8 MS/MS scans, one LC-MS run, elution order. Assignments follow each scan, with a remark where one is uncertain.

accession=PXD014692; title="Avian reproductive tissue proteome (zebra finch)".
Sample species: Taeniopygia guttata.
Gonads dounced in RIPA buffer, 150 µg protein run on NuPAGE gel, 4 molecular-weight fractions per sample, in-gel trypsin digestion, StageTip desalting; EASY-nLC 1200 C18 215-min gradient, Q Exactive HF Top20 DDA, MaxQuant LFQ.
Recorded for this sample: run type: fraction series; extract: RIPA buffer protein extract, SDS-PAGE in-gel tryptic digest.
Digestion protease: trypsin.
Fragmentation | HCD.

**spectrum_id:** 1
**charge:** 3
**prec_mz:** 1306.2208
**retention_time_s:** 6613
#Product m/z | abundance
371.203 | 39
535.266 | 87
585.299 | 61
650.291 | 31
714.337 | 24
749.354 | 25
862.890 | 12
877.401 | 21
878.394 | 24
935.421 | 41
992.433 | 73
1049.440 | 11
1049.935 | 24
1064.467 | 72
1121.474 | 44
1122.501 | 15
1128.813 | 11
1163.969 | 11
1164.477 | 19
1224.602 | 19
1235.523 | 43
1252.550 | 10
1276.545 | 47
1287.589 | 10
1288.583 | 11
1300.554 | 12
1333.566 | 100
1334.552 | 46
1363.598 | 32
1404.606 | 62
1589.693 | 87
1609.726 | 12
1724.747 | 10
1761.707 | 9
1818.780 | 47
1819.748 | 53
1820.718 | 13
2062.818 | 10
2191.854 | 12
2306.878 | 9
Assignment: RVDVDEYDENKFVDEEDGGDGQAGPDEGEVDSC[Carbamidomethyl]LR at M+1
Certainty: 99%
Modifications: carbamidomethylation on C33; Formula: C159H239N45O69S
What each peak is: 371.203 (b3) | 535.266 (y4) | 585.299 (b5) | 650.291 (y5) | 714.337 (b6) | 749.354 (y6) | 862.890 (b14++) | 877.401 (b7) | 878.394 (y7) | 935.421 (y8) | 992.433 (b8) | 1049.440 (b17++) | 1049.935 (b17++ isotope) | 1064.467 (y9) | 1121.474 (b9) | 1163.969 (b20++) | 1164.477 (b20++ isotope) | 1235.523 (b10) | 1276.545 (y11) | 1333.566 (y12) | 1363.598 (b11) | 1404.606 (y13) | 1589.693 (y15) | 1609.726 (b13) | 1724.747 (b14) | 1761.707 (y17) | 1818.780 (y18) | 2062.818 (y20) | 2191.854 (y21) | 2306.878 (y22)

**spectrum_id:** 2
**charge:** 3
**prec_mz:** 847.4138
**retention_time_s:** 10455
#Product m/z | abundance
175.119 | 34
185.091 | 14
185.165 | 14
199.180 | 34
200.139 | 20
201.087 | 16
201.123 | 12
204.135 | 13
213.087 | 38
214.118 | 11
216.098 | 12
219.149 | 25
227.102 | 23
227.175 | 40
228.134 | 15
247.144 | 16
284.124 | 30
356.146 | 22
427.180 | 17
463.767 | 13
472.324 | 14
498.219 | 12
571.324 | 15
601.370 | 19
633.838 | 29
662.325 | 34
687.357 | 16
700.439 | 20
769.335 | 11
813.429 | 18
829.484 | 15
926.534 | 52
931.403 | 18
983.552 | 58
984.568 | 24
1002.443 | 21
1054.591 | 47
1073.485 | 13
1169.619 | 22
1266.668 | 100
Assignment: FVEEPEEAAAAEPDAGPEVEALLR at M+1
Certainty: 99%
Modifications: none; Formula: C111H171N27O41
What each peak is: 175.119 (y1) | 185.091 (int(PD-CO)) | 199.180 (int(LL-CO)) | 201.087 (int(EA)) | 213.087 (int(PD)) | 214.118 (int(AAA)) | 219.149 (a2) | 227.102 (int(EP)) | 227.175 (int(LL)) | 247.144 (b2) | 284.124 (int(PDA)) | 356.146 (int(EEP)) | 427.180 (int(PEEA)) | 463.767 (y8++) | 472.324 (y4) | 498.219 (int(PEEAA)) | 601.370 (y5) | 633.838 (y12++) | 700.439 (y6) | 829.484 (y7) | 926.534 (y8) | 931.403 (b8) | 983.552 (y9) | 1002.443 (b9) | 1054.591 (y10) | 1073.485 (b10) | 1169.619 (y11) | 1266.668 (y12)

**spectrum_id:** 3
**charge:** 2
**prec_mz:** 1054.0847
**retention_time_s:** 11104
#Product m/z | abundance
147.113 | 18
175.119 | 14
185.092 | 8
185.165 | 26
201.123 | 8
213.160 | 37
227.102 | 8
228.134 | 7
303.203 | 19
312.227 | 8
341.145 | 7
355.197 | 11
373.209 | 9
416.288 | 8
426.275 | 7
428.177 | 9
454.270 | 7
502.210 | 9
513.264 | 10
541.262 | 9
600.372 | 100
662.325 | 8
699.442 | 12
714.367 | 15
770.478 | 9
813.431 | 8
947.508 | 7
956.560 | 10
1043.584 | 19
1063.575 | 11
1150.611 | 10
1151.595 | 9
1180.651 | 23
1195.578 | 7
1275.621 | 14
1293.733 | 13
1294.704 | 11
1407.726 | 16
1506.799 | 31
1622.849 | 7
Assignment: VIVTADDVLHSWAVPSLGVK at M+1
Certainty: 99%
Modifications: none; Formula: C97H156N24O28
What each peak is: 147.113 (y1) | 185.092 (int(PS)) | 185.165 (a2) | 201.123 (int(VT)) | 213.160 (b2) | 303.203 (y3) | 312.227 (b3) | 355.197 (int(AVPS)) | 416.288 (y4) | 600.372 (y6) | 699.442 (y7) | 714.367 (b7) | 770.478 (y8) | 813.431 (b8) | 947.508 (y18++) | 956.560 (y9) | 1043.584 (y10) | 1063.575 (b10) | 1150.611 (b11) | 1180.651 (y11) | 1293.733 (y12) | 1407.726 (b13) | 1506.799 (b14) | 1622.849 (y15)

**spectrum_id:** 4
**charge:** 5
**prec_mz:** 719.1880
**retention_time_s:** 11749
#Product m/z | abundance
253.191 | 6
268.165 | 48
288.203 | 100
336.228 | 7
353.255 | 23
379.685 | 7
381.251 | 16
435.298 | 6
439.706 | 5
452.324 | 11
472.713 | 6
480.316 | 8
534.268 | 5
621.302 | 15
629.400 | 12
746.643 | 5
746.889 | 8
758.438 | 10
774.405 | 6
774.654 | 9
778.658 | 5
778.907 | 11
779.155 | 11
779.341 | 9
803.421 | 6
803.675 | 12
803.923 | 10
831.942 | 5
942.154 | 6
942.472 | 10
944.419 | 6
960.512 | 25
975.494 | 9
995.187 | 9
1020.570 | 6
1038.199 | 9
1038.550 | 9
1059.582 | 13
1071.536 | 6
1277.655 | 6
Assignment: GPLLVQGLTLGGLRC[Carbamidomethyl]SVIRDSLLVEGEHSMDLR at M+1
Certainty: 85%
Modifications: carbamidomethylation on C15; Formula: C154H264N46O48S2
What each peak is: 268.165 (b3) | 288.203 (y2) | 353.255 (a4) | 379.685 (y6++) | 381.251 (b4) | 452.324 (a5) | 472.713 (y8++) | 480.316 (b5) | 534.268 (y4) | 621.302 (y5) | 944.419 (y8) | 995.187 (y27+++)

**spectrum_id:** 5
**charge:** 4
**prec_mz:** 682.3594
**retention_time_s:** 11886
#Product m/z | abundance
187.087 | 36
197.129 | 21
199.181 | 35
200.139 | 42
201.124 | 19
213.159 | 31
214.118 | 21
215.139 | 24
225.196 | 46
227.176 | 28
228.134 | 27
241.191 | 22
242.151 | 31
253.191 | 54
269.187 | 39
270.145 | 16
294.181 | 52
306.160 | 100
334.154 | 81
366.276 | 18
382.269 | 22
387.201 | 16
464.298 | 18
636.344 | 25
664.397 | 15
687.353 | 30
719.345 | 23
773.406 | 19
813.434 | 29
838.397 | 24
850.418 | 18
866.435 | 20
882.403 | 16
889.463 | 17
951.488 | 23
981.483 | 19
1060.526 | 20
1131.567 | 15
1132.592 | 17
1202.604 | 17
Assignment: FWVLAAHPNLNLFAAGHDGGMLVFK at M+1
Certainty: 70%
Not ruled out: FWVLAAHPNLN[Deamidated]LFAAGHDGGMLVFK, 10%; FWVLAAHPN[Deamidated]LNLFAAGHDGGMLVFK, 10%
The 1 Da shift has two readings: isotope or deamidation.
What each peak is (best match): 197.129 (y3++) | 294.181 (y2) | 306.160 (a2) | 334.154 (b2) | 866.435 (y8) | 1060.526 (y10) | 1131.567 (y11) | 1132.592 (b10-NH3) | 1202.604 (y12)

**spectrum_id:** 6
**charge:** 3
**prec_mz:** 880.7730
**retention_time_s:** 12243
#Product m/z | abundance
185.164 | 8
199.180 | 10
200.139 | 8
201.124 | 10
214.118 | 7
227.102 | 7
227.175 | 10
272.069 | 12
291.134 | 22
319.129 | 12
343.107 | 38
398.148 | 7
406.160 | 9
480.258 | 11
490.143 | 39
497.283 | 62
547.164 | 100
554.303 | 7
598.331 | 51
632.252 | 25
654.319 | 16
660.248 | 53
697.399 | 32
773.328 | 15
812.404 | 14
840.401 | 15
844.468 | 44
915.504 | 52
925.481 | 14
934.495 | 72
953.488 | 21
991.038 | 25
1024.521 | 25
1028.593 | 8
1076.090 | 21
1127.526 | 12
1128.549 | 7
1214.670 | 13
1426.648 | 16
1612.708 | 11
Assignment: C[Carbamidomethyl]Q[Ammonia-loss]AM[Oxidation]GLLPTRPSDWLAFVTPPQR
Certainty: 75%
What each peak is: 199.180 (int(LL-CO)) | 201.124 (int(VT)) | 227.175 (int(LL)) | 272.069 (b2) | 343.107 (b3) | 480.258 (y4-NH3) | 490.143 (b4) | 497.283 (y4) | 547.164 (b5) | 598.331 (y5) | 632.252 (a6) | 654.319 (int(PTRPSD)) | 660.248 (b6) | 697.399 (y6) | 773.328 (b7) | 844.468 (y7) | 915.504 (y8) | 925.481 (y16-H2O++) | 934.495 (y16++) | 991.038 (y17++) | 1028.593 (y9) | 1076.090 (y19++) | 1127.526 (b10) | 1214.670 (y10) | 1426.648 (b13)

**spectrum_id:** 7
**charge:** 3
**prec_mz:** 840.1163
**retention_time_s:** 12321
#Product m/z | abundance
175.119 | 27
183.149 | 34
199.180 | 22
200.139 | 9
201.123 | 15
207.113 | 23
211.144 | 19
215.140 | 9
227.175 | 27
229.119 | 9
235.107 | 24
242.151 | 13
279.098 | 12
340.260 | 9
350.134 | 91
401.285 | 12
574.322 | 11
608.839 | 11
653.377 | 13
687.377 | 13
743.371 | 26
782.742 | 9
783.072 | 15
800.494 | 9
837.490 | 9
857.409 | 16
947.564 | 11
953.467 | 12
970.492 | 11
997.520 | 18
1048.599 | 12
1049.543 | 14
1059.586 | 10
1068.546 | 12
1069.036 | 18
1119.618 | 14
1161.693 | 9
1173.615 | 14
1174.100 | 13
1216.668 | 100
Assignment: GIPLNDEDRIPWLC[Carbamidomethyl]ALHDILR at M+2
Certainty: 80%
Not ruled out: GIPLN[Deamidated]DEDRIPWLC[Carbamidomethyl]ALHDILR at M+1, 10%
The 1 Da shift has two readings: isotope or deamidation.
What each peak is (best match): 175.119 (y1) | 401.285 (y3) | 653.377 (y5) | 782.742 (y19+++) | 783.072 (y19+++ isotope) | 837.490 (y7) | 997.520 (y8) | 1068.546 (y17++) | 1173.615 (y19++)

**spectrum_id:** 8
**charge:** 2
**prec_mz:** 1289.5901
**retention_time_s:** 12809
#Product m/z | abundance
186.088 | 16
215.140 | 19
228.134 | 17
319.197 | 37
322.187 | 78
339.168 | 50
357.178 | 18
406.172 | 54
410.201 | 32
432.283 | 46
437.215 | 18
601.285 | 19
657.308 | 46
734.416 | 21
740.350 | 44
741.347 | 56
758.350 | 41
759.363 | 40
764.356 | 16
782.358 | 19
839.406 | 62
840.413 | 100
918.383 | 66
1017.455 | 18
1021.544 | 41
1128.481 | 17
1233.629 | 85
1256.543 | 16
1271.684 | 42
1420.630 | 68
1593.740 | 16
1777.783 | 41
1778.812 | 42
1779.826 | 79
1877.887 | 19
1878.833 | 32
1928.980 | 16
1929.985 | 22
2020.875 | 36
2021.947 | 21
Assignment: NYQFFVGENMN[Deamidated]PDGMVALLDFR
Certainty: 50%
Not ruled out: NYQFFVGEN[Deamidated]MNPDGMVALLDFR, 35%; NYQFFVGENMNPDGMVALLDFR at M+1, 5%
The 1 Da shift has two readings: isotope or deamidation.
What each peak is (best match): 322.187 (y2) | 406.172 (b3) | 437.215 (y3) | 734.416 (y6) | 740.350 (y13++) | 782.358 (b6-NH3) | 1021.544 (y9) | 1233.629 (y11) | 1593.740 (y14)